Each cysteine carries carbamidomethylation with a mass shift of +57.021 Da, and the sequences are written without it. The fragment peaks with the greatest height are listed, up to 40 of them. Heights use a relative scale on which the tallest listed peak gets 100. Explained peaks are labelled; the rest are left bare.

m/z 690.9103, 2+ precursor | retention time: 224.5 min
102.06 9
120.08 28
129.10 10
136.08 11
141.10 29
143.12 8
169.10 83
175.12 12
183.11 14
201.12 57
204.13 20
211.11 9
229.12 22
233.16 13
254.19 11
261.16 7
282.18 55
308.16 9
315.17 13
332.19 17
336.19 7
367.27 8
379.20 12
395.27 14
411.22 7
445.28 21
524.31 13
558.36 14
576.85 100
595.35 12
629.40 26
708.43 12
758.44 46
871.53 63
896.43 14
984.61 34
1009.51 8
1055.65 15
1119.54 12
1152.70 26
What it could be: no confident match

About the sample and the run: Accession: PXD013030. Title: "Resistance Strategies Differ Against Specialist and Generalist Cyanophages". Experimental condition: organism: Synechococcus; treatment: cyanophage infection. Cleavage enzyme: trypsin. The measurements used Q Exactive as the mass spectrometer and HCD for fragmentation.